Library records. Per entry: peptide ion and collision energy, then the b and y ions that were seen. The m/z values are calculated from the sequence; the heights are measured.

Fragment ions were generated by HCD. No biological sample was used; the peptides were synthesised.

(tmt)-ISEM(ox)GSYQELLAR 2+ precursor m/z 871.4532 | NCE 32
175.119, 6528 (y1)
246.156, 1263 (y2)
343.254, 10000 (b1)
359.240, 1053 (y3)
430.286, 3264 (b2)
472.324, 4841 (y4)
559.329, 5264 (b3)
601.367, 842 (y5)
706.364, 737 (b4)
729.425, 947 (y6)
763.386, 526 (b5)
850.418, 1790 (b6)
892.489, 1578 (y7)
979.521, 947 (y8)
1013.481, 1368 (b7)
1036.542, 4631 (y9)
1141.540, 737 (b8)
1183.578, 1053 (y10)
1270.582, 1790 (b9)
1312.620, 421 (y11)
1383.666, 947 (b10)
1399.652, 2737 (y12)
1496.750, 632 (b11)
1567.787, 632 (b12)

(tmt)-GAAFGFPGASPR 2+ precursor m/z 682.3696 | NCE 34
175.119, 4067 (y1)
272.172, 6270 (y2)
287.192, 5762 (b1)
358.229, 8984 (b2)
359.204, 1356 (y3)
429.266, 9321 (b3)
487.262, 678 (y5)
576.334, 4407 (b4)
584.315, 6270 (y6)
633.356, 6948 (b5)
731.383, 847 (y7)
780.424, 10000 (b6)
788.405, 3220 (y8)
934.498, 1017 (b8)
935.473, 2712 (y9)
1005.536, 1864 (b9)
1006.510, 2712 (y10)
1077.548, 1017 (y11)
1092.568, 2034 (b10)

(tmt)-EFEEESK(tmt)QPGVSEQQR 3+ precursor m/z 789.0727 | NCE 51
175.119, 7202 (y1)
303.178, 1600 (y2)
359.213, 10000 (b1)
402.204, 100 (y7^2)
431.236, 2200 (y3)
506.281, 3601 (b2)
560.279, 500 (y4)
635.324, 4299 (b3)
647.311, 800 (y5)
669.353, 600 (b7^2)
733.382, 300 (b8^2)
746.379, 400 (y6)
764.366, 2800 (b4)
803.401, 600 (y7)
893.409, 1700 (b5)
900.453, 1500 (y8)
980.441, 700 (b6)
1028.512, 100 (y9)

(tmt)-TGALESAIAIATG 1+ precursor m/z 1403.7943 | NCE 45
177.087, 100 (y2)
331.218, 3101 (b1)
388.239, 6602 (b2)
459.276, 10000 (b3)
572.361, 4600 (b4)
701.403, 6499 (b5)
788.435, 4299 (b6)
859.472, 1500 (b7)
972.556, 200 (b8)

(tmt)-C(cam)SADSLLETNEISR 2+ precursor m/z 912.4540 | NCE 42
175.119, 9399 (y1)
262.151, 3101 (y2)
375.235, 5000 (y3)
390.201, 7002 (b1)
477.233, 3701 (b2)
504.278, 1300 (y4)
548.270, 2200 (b3)
618.321, 1300 (y5)
663.297, 10000 (b4)
719.368, 3601 (y6)
750.329, 7700 (b5)
848.411, 800 (y7)
863.413, 6802 (b6)
961.495, 800 (y8)
976.497, 2000 (b7)
1074.579, 500 (y9)
1105.540, 1200 (b8)
1161.611, 3701 (y10)
1206.587, 200 (b9)
1276.638, 500 (y11)
1320.630, 200 (b10)
1347.675, 300 (y12)
1434.707, 400 (y13)
1649.789, 200 (b13)

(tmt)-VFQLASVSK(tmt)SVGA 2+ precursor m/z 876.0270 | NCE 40
329.239, 10000 (b1)
476.307, 5498 (b2)
604.366, 7402 (b3)
690.435, 1801 (y5)
709.942, 1300 (b9^2)
717.450, 3601 (b4)
753.458, 1200 (b10^2)
777.467, 2600 (y6)
788.487, 3000 (b5)
802.992, 200 (b11^2)
831.503, 200 (b12^2)
875.519, 2400 (b6)
876.535, 2600 (y7)
963.567, 1600 (y8)
974.587, 700 (b7)
1034.604, 1500 (y9)
1061.619, 700 (b8)
1147.688, 900 (y10)
1275.747, 400 (y11)
1422.815, 800 (y12)

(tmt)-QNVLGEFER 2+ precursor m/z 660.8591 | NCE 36
175.119, 10000 (y1)
304.162, 6001 (y2)
358.229, 4299 (b1)
451.230, 4299 (y3)
472.272, 4299 (b2)
571.340, 6401 (b3)
580.273, 200 (y4)
637.294, 2300 (y5)
684.424, 5000 (b4)
741.446, 3701 (b5)
750.378, 2900 (y6)
849.446, 1700 (y7)
870.488, 7900 (b6)
963.489, 4700 (y8)
1017.557, 2900 (b7)
1146.599, 3401 (b8)

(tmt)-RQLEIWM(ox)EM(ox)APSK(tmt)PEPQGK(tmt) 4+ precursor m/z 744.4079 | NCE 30
329.708, 1904 (y4^2)
376.276, 952 (y1)
378.732, 1428 (b4^2)
433.297, 952 (y2)
435.274, 952 (b5^2)
475.954, 1428 (y9^3)
528.314, 1904 (b6^2)
601.831, 2380 (b7^2)
658.409, 5239 (y4)
666.353, 2380 (b8^2)
697.709, 1904 (b13^3)
702.697, 952 (y14^3)
713.427, 10000 (y9^2)
730.060, 476 (b14^3)
740.392, 3809 (y15^3)
748.945, 3333 (y10^2)
756.457, 952 (b4)
773.074, 2856 (b15^3)
775.389, 2380 (b10^2)
822.463, 1428 (y11^2)
869.541, 1428 (b5)
884.504, 2856 (y6)
886.984, 1904 (y12^2)
960.502, 952 (y13^2)
1046.060, 476 (b13^2)
1055.620, 476 (b6)

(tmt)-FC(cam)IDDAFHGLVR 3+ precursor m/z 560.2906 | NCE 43
175.119, 4099 (y1)
274.187, 700 (y2)
291.180, 5498 (y5^2)
364.714, 400 (y6^2)
377.239, 3000 (b1)
387.271, 900 (y3)
400.232, 200 (y7^2)
444.293, 10000 (y4)
537.269, 5200 (b2)
581.352, 4199 (y5)
646.800, 100 (b9^2)
650.353, 900 (b3)
728.420, 1000 (y6)
765.380, 1700 (b4)
799.457, 700 (y7)
880.407, 5698 (b5)
914.484, 400 (y8)
951.444, 1400 (b6)
1029.511, 400 (y9)
1098.513, 400 (b7)
1142.595, 100 (y10)

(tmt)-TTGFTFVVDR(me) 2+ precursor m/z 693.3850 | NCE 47
189.135, 10000 (y1)
304.162, 600 (y2)
331.218, 1600 (b1)
403.230, 300 (y3)
432.266, 800 (b2)
489.287, 2100 (b3)
502.298, 300 (y4)
636.355, 2500 (b4)
649.367, 400 (y5)
737.403, 3101 (b5)
750.414, 300 (y6)
884.472, 1000 (b6)
954.504, 100 (y8)
983.540, 100 (b7)
1055.552, 200 (y9)

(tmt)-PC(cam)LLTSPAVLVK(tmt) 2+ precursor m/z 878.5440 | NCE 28
376.276, 10000 (y1)
475.344, 3601 (y2)
487.254, 1200 (b2)
588.428, 3101 (y3)
600.338, 4299 (b3)
687.497, 700 (y4)
713.422, 6001 (b4)
814.469, 5200 (b5)
855.586, 6899 (y6)
901.501, 5898 (b6)
942.619, 3999 (y7)
1043.666, 3899 (y8)
1069.591, 1500 (b8)
1156.750, 2000 (y9)
1168.660, 1899 (b9)
1281.744, 1400 (b10)
1380.812, 1700 (b11)